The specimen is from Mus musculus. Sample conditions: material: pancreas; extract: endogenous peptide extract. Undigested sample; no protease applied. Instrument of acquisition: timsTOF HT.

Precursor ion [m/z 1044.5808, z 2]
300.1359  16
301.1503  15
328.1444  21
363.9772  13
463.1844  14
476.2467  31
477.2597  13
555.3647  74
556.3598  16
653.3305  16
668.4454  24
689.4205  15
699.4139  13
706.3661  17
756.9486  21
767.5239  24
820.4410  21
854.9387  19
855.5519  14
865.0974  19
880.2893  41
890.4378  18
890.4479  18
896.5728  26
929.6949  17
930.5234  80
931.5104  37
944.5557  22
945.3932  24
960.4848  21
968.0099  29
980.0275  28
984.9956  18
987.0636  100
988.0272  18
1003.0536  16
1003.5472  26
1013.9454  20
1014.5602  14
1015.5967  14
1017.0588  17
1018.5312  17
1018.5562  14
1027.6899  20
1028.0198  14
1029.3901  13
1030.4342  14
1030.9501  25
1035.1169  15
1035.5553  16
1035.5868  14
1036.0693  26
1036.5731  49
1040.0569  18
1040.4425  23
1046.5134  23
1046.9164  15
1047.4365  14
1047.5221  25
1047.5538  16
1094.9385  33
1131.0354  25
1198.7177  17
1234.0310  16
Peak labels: y5 at 555.3647; y6 +I at 668.4454; y11 at 1198.7177; y13++ +KW at 756.9486; y16++ +PSY at 930.5234; y17++ +I at 987.0636; b7 at 890.4378; b8 +K at 1018.5312; parent-NH3++ at 1036.0693; PSYK internal at 476.2467; parent-NH3++ isotope at 1036.5731
Best candidate: DIPSYKWKTDSVIGPIRL
Match confidence: 90%
PTMs: none | Formula: C97H154N24O27 | Error: +2.6 ppm | Intensity explained: 31% | From protein: CUB and zona pellucida-like domain-containing protein 1 (Cuzd1, P70412) | Residues: 523-540 | Measured neutral mass: 2087.147 Da